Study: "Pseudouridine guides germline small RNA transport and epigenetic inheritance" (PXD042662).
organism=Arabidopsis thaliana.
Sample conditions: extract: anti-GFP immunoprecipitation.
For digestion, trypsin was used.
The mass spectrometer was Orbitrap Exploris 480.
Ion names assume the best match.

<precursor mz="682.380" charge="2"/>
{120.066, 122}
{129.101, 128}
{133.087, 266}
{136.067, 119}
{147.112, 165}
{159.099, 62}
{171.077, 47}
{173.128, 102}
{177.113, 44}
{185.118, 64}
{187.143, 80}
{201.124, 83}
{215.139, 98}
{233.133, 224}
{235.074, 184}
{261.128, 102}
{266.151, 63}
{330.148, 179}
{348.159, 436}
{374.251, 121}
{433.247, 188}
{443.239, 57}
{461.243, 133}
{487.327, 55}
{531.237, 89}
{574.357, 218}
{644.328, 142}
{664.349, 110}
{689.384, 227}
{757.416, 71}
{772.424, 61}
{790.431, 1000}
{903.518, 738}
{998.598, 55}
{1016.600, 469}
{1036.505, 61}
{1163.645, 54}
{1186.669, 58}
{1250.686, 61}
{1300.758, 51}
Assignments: 129.101 y1-H2O, 147.112 y1, 173.128 a2, 187.143 int(LT-CO), 201.124 b2, 215.139 int(LT), 233.133 int(M(+15.99)L-CO), 235.074 int(SM(+15.99)), 261.128 int(M(+15.99)L), 330.148 b3-H2O, 348.159 b3, 433.247 a4, 443.239 b4-H2O, 461.243 b4, 487.327 y4, 574.357 y5, 689.384 y6, 772.424 y7-H2O, 790.431 y7, 903.518 y8, 998.598 y9-H2O, 1016.600 y9, 1163.645 y10, 1186.669 y11-CH4SO
Putative IDs:
  LSM(+15.99)LLTDSLNIK (confident, 99%)
Formula: C59H106N14O20S | Precursor neutral mass: 1362.745 Da